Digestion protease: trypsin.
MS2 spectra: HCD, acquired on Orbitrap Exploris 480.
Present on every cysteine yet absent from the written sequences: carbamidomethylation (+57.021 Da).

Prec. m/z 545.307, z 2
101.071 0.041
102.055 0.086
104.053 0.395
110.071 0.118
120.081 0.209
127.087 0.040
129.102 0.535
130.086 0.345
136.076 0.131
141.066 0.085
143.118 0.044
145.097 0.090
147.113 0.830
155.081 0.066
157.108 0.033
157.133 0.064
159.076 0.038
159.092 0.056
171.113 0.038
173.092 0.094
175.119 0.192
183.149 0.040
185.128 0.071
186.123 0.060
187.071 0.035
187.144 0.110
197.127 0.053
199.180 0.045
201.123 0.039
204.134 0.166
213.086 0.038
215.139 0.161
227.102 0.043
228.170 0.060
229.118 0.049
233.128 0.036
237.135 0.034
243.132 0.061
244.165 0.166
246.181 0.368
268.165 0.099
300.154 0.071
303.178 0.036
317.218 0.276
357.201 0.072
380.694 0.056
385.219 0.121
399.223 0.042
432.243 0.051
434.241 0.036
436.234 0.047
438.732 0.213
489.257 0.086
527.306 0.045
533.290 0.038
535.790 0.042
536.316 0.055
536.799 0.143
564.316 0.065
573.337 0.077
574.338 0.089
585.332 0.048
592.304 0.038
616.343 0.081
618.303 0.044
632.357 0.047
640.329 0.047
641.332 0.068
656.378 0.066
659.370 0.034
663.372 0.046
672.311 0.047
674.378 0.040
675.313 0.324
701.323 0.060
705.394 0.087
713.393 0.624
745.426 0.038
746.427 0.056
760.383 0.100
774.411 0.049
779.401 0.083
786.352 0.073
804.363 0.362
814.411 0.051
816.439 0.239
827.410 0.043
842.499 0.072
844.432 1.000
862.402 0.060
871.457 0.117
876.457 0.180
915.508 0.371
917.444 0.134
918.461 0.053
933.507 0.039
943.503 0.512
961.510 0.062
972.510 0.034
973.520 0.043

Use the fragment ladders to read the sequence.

The neutral mass calculated from the precursor m/z 545.307 and charge 2+ is 1088.599 Da.

y-ion ladder, read starting at the C-terminus, from H2O plus a proton (19.018):
y1 147.113: +128.095 = K
y2 246.181: +99.068 = V
y4 434.241: +188.060 = a gap that could be G + M, or S + T
y? 705.394: +271.153 = an unread stretch
y? 933.507: +228.113 = a gap that could be D + L/I, or E + V, or M + P
Remaining mass between the last y ion and MH+: 156.10 = R

With a proton (1.007) as the starting point, the b ladder from the N-terminus reads:
b? 385.219: +384.212 = an unread stretch
b? 585.332: +200.113 = a gap that could be L/I + S, or T + V
b? 656.378: +71.046 = A
b? 713.393: +57.015 = G
b? 844.432: +131.039 = M
b? 943.503: +99.071 = V
Delta (MH+ - H2O - last b): 128.09 = K

Together the steps give R(228.113 Da)(200.113 Da)AGMVK, with each open stretch written as its mass.

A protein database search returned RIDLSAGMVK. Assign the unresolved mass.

228.113: ID, 228.111 by calculation
200.113: LS, 200.116 by calculation
The peptide's calculated mass is 1088.601 Da.

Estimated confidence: 0.99
Marked peaks: 147.113 (y(1) +K), 246.181 (y(2) +V), 434.241 (y(4) +GM), 705.394 (y(7) +LSA), 933.507 (y(9) +ID), 385.219 (b(3) +RID), 585.332 (b(5) +LS), 656.378 (b(6) +A), 713.393 (b(7) +G), 357.201 (b(7)++), 844.432 (b(8) +M), 943.503 (b(9) +V), 129.102 (y(1)-H2O), 130.086 (y(1)-NH3), 228.170 (y(2)-H2O), 827.410 (b(8)-NH3), 816.439 (a(8)), 915.508 (a(9)), 536.799 (precursor-NH3++), 141.066 (int(SA-H2O)), 159.076 (int(SA)), 201.123 (int(LS)), 229.118 (int(ID)), 104.053 (immonium M)